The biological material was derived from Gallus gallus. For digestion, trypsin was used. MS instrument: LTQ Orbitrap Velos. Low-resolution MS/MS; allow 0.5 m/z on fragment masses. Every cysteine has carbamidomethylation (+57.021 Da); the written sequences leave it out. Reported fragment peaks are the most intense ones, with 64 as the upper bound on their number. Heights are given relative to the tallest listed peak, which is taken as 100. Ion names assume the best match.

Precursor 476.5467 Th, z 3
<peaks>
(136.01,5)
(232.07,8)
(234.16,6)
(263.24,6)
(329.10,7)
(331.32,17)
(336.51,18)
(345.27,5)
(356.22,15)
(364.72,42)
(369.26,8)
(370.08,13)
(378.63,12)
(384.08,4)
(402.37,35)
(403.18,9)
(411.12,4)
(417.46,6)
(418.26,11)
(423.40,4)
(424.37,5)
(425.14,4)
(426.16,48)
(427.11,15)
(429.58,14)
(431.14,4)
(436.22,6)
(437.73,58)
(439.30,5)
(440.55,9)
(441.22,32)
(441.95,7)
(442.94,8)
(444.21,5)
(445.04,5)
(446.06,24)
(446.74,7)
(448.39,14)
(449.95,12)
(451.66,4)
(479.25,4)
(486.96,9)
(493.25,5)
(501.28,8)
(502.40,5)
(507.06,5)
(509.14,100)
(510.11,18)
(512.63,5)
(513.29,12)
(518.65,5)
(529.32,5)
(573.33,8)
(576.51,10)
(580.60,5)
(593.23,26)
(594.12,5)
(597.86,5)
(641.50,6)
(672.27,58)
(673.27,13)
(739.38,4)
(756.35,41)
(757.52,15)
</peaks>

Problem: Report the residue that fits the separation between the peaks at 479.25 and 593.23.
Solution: Peak-to-peak difference 113.98; matches asparagine (N), residue mass 114.04.

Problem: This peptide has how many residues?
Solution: Residue count: 11.

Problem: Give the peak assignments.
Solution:
y2 +SK: 234.16
y4 +CD: 509.14
y5 +Y: 672.27
y5++: 336.51
y6++ +Y: 418.26
b4: 479.25
b5 +N: 593.23
b6 +Y: 756.35
b6++: 378.63
b9++ +YCD: 597.86
immonium Y: 136.01
y4 isotope: 510.11
b5 isotope: 594.12
y5 isotope: 673.27
b6 isotope: 757.52

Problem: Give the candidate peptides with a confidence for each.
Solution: {"VHIENYYCDSK": "confident"}

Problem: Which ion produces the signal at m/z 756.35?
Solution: The peak at m/z 756.35 belongs to b6, i.e. the first 6 residues (VHIENY), charge 1+.

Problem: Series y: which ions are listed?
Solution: y2, y4, y5 and y6.

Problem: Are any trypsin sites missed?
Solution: No missed sites.

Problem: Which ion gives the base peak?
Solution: Assignment for m/z 509.14: y4, i.e. the last 4 residues (CDSK), charge 1+.